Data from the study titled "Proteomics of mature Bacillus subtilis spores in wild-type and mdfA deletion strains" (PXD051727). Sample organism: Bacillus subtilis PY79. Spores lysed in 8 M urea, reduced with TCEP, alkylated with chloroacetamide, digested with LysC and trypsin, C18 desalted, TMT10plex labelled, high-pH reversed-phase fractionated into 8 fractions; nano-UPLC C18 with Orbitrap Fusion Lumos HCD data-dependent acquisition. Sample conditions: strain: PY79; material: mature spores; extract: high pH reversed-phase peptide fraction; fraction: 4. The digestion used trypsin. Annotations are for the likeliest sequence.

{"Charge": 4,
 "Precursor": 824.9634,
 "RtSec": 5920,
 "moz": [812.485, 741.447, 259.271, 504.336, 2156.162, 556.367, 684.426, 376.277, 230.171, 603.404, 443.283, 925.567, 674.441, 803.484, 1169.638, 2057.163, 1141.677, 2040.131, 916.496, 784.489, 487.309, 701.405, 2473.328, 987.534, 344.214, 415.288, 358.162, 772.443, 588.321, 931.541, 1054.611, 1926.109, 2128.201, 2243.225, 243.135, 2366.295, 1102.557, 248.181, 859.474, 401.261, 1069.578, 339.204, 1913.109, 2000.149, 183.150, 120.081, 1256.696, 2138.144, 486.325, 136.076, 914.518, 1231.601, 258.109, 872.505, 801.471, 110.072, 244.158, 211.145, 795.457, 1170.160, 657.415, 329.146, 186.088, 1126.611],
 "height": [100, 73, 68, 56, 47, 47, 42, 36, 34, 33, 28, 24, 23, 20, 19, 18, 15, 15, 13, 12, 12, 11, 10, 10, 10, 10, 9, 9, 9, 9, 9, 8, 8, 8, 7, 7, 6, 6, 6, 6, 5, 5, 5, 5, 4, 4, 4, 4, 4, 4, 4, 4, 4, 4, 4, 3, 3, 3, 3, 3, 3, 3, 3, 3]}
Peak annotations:
y(1) 376.277
y(2) 504.336
y(3) 603.404
y(4) 674.441
y(5) 803.484
y(6) 931.541
y(8) 1141.677
y(9) 1256.696
y(13) 1913.109
y(14) 2000.149
y(15) 2057.163
y(16) 2128.201
y(17) 2243.225
b(1) 344.214
b(2) 443.283
b(3) 556.367
b(4) 684.426
b(5) 741.447
b(6) 812.485
b(7) 925.567
b(8) 1054.611
b(9) 1169.638
b(15) 1926.109
b(17) 2156.162
b(19) 2366.295
y(2)-H2O 486.325
y(2)-NH3 487.309
y(2)-NH3++ 244.158
y(4)-NH3 657.415
y(6)-NH3 914.518
y(15)-NH3 2040.131
b(6)-NH3 795.457
b(17)-H2O 2138.144
b(17)-H2O++ 1069.578
a(2) 415.288
a(6) 784.489
internal PL-CO 183.150
internal QG 186.088
internal PL 211.145
internal LE 243.135
internal QE 258.109
internal QEA 329.146
internal PLQ 339.204
internal LED 358.162
internal K(tmt)DD 588.321
internal LK(tmt)DD 701.405
tag ion 230.171
Top hit: (tmt)-NVIQGALEDAGSALK(tmt)DDPLQEAVQK(tmt) - confident
Modified residues: a TMT 6/10/11-plex tag on the N-terminus, a TMT 6/10/11-plex tag on K15 and a TMT 6/10/11-plex tag on K25; Chemical formula: C135[13C]12H245N34[15N]3O47; Monoisotopic mass: 3295.8232 Da; Protein: Small, acid-soluble spore protein J (sspJ, Q7WY58); Protein's organism: Bacillus subtilis; Residues whose order the peaks leave open: A13-K15, P18-L19